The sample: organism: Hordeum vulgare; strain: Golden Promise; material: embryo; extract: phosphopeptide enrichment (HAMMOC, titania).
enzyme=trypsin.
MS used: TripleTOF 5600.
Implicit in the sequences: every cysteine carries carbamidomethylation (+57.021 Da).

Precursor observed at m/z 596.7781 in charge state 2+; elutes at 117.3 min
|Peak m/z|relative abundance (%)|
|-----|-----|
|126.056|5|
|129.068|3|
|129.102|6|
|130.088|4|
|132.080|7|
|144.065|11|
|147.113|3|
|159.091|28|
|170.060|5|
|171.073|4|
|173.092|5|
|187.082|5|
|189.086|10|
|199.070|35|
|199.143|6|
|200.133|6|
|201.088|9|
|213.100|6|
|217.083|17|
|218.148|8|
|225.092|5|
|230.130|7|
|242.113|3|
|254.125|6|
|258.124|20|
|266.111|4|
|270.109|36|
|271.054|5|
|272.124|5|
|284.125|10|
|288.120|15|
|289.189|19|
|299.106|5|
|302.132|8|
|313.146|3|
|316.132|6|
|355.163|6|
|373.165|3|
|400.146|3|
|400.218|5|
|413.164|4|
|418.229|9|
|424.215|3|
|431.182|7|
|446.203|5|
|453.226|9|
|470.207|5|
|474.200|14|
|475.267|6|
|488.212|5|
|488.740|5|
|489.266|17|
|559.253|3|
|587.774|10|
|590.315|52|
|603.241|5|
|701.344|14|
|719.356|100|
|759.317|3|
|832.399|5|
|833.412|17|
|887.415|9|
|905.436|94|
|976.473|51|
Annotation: y1+ = 147.113, y2+ = 218.148, y3+ = 289.189, y4+ = 418.229, y5+ = 489.266, y6+ = 590.315, y7+ = 719.356, y8+ = 905.436, y8++ = 453.226, y9+ = 976.473, y9++ = 488.740, b2+ = 217.083, b3+ = 288.120, b4+ = 474.200, b5+ = 603.241, y1-H2O+ = 129.102, y1-NH3+ = 130.088, y4-H2O+ = 400.218, y7-H2O+ = 701.344, b2-H2O+ = 199.070, b3-H2O+ = 270.109, a2+ = 189.086, a4+ = 446.203, p-H2O++ = 587.774, internal-TA = 173.092, internal-AE = 201.088, internal-AW-CO = 230.130, internal-AW = 258.124, internal-AEA = 272.124, internal-WE = 316.132, internal-TAWE = 488.212, imm(W) = 159.091
Likeliest peptide: DTAWETAEAAK (0.99)
Elemental formula: C51H77N13O20
Error: +0.7 ppm
Explained intensity: 77%
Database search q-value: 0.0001
Order taken from the database: D1-T2